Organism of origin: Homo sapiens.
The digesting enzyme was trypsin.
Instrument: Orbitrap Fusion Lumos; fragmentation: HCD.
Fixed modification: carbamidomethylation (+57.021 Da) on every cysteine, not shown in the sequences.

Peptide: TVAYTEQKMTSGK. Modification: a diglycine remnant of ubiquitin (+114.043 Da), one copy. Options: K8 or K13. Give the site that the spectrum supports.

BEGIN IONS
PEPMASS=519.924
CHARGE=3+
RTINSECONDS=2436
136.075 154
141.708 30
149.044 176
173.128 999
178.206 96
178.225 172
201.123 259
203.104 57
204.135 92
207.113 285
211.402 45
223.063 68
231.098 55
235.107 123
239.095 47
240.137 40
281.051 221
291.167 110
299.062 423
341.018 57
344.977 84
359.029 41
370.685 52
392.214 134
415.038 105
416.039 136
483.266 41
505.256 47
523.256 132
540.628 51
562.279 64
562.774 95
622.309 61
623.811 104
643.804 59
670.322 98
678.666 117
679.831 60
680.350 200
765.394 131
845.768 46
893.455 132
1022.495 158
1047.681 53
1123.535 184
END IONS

K8 is the modified position, so the peptide reads TVAYTEQK[GG]MTSGK. The site that agrees with y3+ at 291.167, y4+ at 392.214 and y5+ at 523.256 is K8 and not K13.

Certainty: confident
Fragment ions: 136.075 [imm Y], 173.128 [a2+], 201.123 [b2+], 203.104 [int(TE-CO)], 204.135 [y2+], 207.113 [int(AY-CO)], 231.098 [int(TE)], 235.107 [int(AY)], 291.167 [y3+], 392.214 [y4+], 523.256 [y5+], 562.279 [y9++], 643.804 [y10++], 670.322 [y11-H2O++], 765.394 [y6+], 893.455 [y7+], 1022.495 [y8+], 1123.535 [y9+]